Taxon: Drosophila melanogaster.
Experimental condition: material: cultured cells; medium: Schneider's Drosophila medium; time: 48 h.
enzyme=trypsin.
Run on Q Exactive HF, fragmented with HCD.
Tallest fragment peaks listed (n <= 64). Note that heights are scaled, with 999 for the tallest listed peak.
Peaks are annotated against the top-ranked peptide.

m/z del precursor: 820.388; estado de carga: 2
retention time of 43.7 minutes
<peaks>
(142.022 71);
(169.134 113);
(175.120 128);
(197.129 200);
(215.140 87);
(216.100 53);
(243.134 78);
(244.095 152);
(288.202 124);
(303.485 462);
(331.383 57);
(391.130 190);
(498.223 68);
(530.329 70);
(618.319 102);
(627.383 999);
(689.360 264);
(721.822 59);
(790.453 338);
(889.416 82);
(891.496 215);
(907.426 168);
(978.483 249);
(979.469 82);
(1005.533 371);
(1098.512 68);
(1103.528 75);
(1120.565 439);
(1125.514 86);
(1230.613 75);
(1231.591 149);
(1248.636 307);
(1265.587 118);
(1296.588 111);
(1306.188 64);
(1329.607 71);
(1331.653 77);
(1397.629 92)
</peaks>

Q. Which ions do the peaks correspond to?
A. 175.120 (y1) | 215.140 (a2) | 243.134 (b2) | 498.223 (b5-NH3) | 618.319 (y6) | 689.360 (y7) | 889.416 (y8-H2O) | 907.426 (y8) | 978.483 (y9) | 1125.514 (y10) | 1296.588 (y12) | 1397.629 (y13)

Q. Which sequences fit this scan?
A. LETGNFAW[Dioxidation]ASEGVAR
ID confidence: 0.90
Alternatives: none found

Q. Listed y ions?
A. y1, y6, y7, y8, y9, y10, y12 and y13.

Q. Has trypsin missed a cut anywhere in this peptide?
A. No.

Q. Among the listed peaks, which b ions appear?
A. b2.